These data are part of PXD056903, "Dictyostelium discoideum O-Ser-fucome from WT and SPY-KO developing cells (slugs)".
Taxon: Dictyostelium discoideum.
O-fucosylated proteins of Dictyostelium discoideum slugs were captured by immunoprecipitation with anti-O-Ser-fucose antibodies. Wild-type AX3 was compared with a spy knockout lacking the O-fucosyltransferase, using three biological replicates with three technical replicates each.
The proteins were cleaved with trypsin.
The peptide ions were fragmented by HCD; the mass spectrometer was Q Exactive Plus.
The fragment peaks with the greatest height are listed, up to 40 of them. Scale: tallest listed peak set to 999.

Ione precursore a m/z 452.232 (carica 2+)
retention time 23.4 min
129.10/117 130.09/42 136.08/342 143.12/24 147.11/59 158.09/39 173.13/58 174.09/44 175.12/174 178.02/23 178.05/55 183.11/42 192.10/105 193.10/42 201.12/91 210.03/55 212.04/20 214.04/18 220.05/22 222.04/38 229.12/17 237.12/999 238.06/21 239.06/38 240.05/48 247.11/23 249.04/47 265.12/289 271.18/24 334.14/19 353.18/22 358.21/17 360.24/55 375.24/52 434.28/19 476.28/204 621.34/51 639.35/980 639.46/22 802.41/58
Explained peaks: {"237.12": "a2", "639.35": "y5", "136.08": "imm(Y)", "265.12": "b2", "476.28": "y4", "175.12": "y1", "201.12": "internal-SL", "173.13": "internal-SL-CO", "802.41": "y6", "375.24": "y3", "621.34": "y5-H2O", "183.11": "internal-SL-H2O", "158.09": "y1-NH3", "271.18": "y2-NH3", "247.11": "b2-H2O", "358.21": "y3-NH3"}
Best match: TYYTSLR [secure, 99%]
Mods: none
Chemical formula: C41H62N10O13
Calculated monoisotopic mass: 902.4498 Da
Matched intensity: 78%
Cleavages seen: 5 of 6
Source protein: 4-hydroxyphenylpyruvate dioxygenase (hpd, Q76NV5)
Protein positions: 280-286
Taxon: Dictyostelium discoideum
Precursor neutral mass: 902.449 Da
Residues whose order the peaks leave open: S5-L6